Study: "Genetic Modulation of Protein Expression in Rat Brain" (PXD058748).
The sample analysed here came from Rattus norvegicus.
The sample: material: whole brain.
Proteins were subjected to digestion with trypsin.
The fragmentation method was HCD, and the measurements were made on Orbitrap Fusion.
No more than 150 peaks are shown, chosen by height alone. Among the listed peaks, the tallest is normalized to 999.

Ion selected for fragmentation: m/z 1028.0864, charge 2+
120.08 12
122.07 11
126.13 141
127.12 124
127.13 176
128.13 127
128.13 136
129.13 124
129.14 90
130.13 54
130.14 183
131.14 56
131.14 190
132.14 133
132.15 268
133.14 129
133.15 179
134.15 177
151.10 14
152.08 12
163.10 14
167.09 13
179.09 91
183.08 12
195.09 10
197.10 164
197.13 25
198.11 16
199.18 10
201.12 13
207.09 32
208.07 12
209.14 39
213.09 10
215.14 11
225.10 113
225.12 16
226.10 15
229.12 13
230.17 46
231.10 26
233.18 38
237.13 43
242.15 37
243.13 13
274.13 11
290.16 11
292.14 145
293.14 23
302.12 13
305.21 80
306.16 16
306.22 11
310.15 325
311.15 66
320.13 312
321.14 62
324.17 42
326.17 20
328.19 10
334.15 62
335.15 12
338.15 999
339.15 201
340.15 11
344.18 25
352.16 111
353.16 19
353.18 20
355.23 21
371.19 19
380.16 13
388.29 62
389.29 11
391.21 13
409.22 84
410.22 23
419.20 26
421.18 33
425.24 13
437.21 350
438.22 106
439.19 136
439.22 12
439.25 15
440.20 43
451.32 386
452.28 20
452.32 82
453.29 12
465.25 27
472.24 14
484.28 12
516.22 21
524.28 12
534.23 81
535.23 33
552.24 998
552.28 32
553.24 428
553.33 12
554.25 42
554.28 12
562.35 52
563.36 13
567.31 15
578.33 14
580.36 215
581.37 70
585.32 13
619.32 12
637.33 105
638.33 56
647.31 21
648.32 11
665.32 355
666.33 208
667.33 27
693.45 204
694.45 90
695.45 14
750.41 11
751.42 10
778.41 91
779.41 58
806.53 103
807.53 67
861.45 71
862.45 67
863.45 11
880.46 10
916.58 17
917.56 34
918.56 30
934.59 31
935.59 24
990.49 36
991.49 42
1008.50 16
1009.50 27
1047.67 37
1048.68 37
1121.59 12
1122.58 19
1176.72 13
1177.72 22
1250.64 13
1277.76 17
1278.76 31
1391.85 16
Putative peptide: [Acetyl]-ASHVDLLTELQLLEK[TMTpro] - secure, 99%
Organism: Rattus norvegicus
Observed mass: 2054.158 Da
Residues whose order the peaks leave open: A1-H3
Fragment ions:
451.32 → y1
580.36 → y2
693.45 → y3
806.53 → y4
934.59 → y5
1047.67 → y6
1176.72 → y7
1277.76 → y8
338.15 → b3
437.21 → b4
552.24 → b5
665.32 → b6
778.41 → b7
1008.50 → b9
1121.59 → b10
562.35 → y2-H2O
916.58 → y5-H2O
917.56 → y5-NH3
183.08 → b2-H2O
320.13 → b3-H2O
419.20 → b4-H2O
534.23 → b5-H2O
647.31 → b6-H2O
861.45 → b8-H2O
990.49 → b9-H2O
310.15 → a3
409.22 → a4
637.33 → a6
750.41 → a7
197.10 → int SH-CO
197.13 → int LT-H2O
201.12 → int DL-CO
207.09 → int SH-H2O
209.14 → int HV-CO
213.09 → int TE-H2O
215.14 → int LT
225.10 → int SH
225.12 → int EL-H2O
229.12 → int DL
231.10 → int TE
237.13 → int HV
242.15 → int LQ
243.13 → int EL
306.16 → int SHV-H2O
324.17 → int SHV
326.17 → int LTE-H2O
328.19 → int VDL
344.18 → int LTE
352.16 → int HVD
353.18 → int ELQ-H2O
355.23 → int LQL
371.19 → int ELQ
439.19 → int SHVD
465.25 → int HVDL
472.24 → int TELQ
484.28 → int ELQL
305.21 → cleaved tag
126.13 → reporter
127.12 → reporter
127.13 → reporter
128.13 → reporter
128.13 → reporter
129.13 → reporter
129.14 → reporter
130.13 → reporter
130.14 → reporter
131.14 → reporter
131.14 → reporter
132.14 → reporter
132.15 → reporter
133.14 → reporter
133.15 → reporter
134.15 → reporter
198.11 → int SH-CO 13C
226.10 → int SH 13C
306.22 → cleaved tag 13C
311.15 → a3 13C
321.14 → b3-H2O 13C
339.15 → b3 13C
340.15 → b3 13C2
353.16 → int HVD 13C
410.22 → a4 13C
438.22 → b4 13C
439.22 → b4 13C2
440.20 → int SHVD 13C
452.32 → y1 13C
535.23 → b5-H2O 13C
553.24 → b5 13C
554.25 → b5 13C2
563.36 → y2-H2O 13C
581.37 → y2 13C
638.33 → a6 13C
648.32 → b6-H2O 13C
666.33 → b6 13C
667.33 → b6 13C2
694.45 → y3 13C
695.45 → y3 13C2
751.42 → a7 13C
779.41 → b7 13C
807.53 → y4 13C
862.45 → b8-H2O 13C
863.45 → b8-H2O 13C2
918.56 → y5-NH3 13C
935.59 → y5 13C
991.49 → b9-H2O 13C
1048.68 → y6 13C